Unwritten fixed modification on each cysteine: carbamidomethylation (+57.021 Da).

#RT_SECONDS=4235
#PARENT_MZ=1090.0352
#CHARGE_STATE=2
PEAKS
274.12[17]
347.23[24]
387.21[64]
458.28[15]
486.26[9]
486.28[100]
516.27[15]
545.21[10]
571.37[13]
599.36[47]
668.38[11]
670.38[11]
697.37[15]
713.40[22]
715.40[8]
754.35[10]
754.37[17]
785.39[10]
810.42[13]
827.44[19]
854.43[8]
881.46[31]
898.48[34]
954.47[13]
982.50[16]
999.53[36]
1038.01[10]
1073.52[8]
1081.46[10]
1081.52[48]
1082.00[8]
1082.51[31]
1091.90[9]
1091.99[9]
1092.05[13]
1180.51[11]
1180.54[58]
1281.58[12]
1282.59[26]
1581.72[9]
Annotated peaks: 347.23 is y3, 754.35 is y6, 1180.54 is y10, 1281.58 is y11, 274.12 is b2, 387.21 is b3, 486.28 is b4, 599.36 is b5, 713.40 is b6, 827.44 is b7, 898.48 is b8, 999.53 is b9, 810.42 is b7-NH3, 881.46 is b8-NH3, 982.50 is b9-NH3, 458.28 is a4, 1081.52 is p-NH3^2
Best hit: CILVINNATPDDVDEYSIK 99%
PTMs: only the fixed ones
Molecular formula: C94H151N23O34S
Calculated monoisotopic mass: 2178.0515 Da
Share of listed intensity explained: 67%
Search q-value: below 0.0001
Neutral mass: 2178.056 Da

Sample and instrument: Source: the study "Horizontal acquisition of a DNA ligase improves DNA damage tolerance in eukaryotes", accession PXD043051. Origin (species): Adineta vaga. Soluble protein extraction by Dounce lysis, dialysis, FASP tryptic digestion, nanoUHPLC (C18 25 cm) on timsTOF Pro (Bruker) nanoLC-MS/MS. Recorded for this sample: material: whole animal soluble protein extract. The digestion used trypsin. The instrument in this experiment was timsTOF Pro.